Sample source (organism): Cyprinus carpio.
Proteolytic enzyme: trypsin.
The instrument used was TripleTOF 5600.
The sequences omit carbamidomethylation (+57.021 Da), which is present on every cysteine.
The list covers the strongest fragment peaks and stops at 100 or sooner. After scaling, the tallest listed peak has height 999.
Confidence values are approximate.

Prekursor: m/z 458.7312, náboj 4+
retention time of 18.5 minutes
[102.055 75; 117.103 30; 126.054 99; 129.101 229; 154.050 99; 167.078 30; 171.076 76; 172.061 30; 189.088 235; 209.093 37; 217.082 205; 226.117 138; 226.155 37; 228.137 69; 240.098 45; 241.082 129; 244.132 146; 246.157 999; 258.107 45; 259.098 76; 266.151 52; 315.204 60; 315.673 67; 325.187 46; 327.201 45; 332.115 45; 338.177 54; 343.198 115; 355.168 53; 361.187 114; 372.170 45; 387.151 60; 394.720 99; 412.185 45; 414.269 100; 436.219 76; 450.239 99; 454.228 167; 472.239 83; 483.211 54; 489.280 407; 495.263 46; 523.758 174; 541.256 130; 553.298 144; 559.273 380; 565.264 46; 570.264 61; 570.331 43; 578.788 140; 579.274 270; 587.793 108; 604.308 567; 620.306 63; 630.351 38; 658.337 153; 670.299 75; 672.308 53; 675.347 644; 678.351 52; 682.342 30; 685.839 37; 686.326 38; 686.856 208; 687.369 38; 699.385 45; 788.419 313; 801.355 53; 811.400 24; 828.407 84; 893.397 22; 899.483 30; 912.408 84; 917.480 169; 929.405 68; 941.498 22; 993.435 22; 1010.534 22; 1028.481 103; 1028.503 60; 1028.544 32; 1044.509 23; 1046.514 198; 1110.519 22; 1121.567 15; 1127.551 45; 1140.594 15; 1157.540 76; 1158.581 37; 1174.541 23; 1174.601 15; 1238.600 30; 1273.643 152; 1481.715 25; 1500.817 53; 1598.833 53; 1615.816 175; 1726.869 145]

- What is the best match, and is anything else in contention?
  SEDKVVQEELADKDAR 0.99

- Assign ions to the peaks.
  246.157 (y2), 675.347 (y6), 604.308 (y5), 489.280 (y4), 559.273 (b5), 788.419 (y7), 579.274 (y10-NH3++), 189.088 (a2), 686.856 (y12++), 217.082 (b2), 1046.514 (y9), 1615.816 (y14), 523.758 (y9++), 917.480 (y8), 454.228 (p-H2O++++), 658.337 (b6), 1273.643 (y11), 244.132 (internal DK), 1726.869 (y15-H2O), 578.788 (y10-H2O++), 541.256 (b5-H2O), 343.198 (internal DKV), 361.187 (y3), 587.793 (y10++), 394.720 (y7++), 450.239 (y8-H2O++), 472.239 (internal EDKV), 1157.540 (y10-NH3), 102.055 (imm(E)), 228.137 (internal VQ), 387.151 (internal QEE), 1028.503 (y9-H2O), 338.177 (y6++), 672.308 (b12++), 1500.817 (y13), 1598.833 (y14-NH3), 678.351 (y12-NH3++), 240.098 (internal QE-H2O), 258.107 (internal QE), 332.115 (b3), 630.351 (a6)

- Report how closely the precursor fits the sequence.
  m/z calculated: 458.7313. Resulting error: -0.1 ppm.

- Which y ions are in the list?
  y2, y3, y4, y5, y6, y7, y8, y9, y10, y11, y12, y13 and y14.